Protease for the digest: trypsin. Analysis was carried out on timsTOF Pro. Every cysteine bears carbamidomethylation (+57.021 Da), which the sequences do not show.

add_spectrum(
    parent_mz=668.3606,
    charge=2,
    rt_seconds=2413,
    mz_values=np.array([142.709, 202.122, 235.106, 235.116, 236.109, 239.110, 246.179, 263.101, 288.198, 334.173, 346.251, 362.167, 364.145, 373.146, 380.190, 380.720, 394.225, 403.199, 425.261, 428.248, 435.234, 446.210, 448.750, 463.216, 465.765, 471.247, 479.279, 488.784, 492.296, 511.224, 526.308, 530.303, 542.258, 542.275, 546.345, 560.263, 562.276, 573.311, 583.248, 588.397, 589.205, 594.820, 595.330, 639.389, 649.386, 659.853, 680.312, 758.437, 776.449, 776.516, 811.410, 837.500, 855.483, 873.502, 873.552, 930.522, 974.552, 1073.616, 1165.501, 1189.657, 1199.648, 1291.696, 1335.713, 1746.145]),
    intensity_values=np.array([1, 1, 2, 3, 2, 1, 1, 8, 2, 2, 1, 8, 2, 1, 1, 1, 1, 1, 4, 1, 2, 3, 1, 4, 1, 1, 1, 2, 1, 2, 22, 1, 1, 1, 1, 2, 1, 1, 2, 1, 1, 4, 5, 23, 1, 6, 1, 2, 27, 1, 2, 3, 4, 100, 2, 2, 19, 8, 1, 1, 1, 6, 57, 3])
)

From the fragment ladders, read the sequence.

The uncharged mass of the precursor at m/z 668.3606 (2+) is 1334.707 Da.

y series (read from the C-terminus; start 19.018, water plus a proton):
y2 288.198: +269.180 = possibly L/I + R (order not shown)
y3 425.261: +137.063 = H
y4 526.308: +101.047 = T
y5 639.389: +113.081 = L/I
y6 776.449: +137.060 = H
y7 873.502: +97.053 = P
y8 974.552: +101.050 = T
y9 1073.616: +99.064 = V
MH+ exceeds the last y ion by 262.10, corresponding to possibly D + F, or M + M (order not shown)

Series: b; read from: N-terminus; start: a proton (1.007):
b2 263.101: +262.094 = possibly D + F, or M + M (order not shown)
b3 362.167: +99.066 = V
b4 463.216: +101.049 = T
b5 560.263: +97.047 = P

So far the sequence reads [262.094]VTPHLTH[269.180], with masses in place of the unread parts. L is written for L/I.

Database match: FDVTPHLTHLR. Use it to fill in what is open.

Gap 262.094 -> FD (262.095)
Gap 269.180 -> LR (269.185)
Peptide mass: 1334.710 Da (calculated).

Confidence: very high
Fragment annotation: 288.198 is y2; 425.261 is y3; 526.308 is y4; 639.389 is y5; 776.449 is y6; 873.502 is y7; 974.552 is y8; 1073.616 is y9; 594.820 is y10^2; 263.101 is b2; 362.167 is b3; 463.216 is b4; 560.263 is b5; 758.437 is y6-18; 855.483 is y7-18; 428.248 is y7-18^2; 542.258 is b5-18; 235.106 is a2; 334.173 is a3; 659.853 is precursor-17^2; 1335.713 is precursor; 235.116 is int. PH; 435.234 is int. VTPH